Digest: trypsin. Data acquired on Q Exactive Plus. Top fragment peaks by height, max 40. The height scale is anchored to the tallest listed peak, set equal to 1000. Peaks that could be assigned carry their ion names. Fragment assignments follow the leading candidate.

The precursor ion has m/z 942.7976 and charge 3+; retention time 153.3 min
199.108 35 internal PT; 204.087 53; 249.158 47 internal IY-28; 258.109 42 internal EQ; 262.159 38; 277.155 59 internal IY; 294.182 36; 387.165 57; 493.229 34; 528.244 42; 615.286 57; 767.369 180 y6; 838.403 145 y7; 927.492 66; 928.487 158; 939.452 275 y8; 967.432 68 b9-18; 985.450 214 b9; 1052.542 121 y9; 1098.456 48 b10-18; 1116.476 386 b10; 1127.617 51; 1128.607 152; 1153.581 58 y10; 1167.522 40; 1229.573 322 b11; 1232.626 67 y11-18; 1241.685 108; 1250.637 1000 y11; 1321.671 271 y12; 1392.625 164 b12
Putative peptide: LPQGC[+57.0215]AEQTMIYLAPTLTASNYLDR
Confidence in the match: 90%
Alternative assignments: none
Modified residues: carbamidomethylation on C5
Molecular formula: C123H196N32O40S2
Precursor error: -0.6 ppm
Share of listed intensity explained: 80%
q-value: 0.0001
Residues whose order the peaks leave open: L1-T9, S20-R25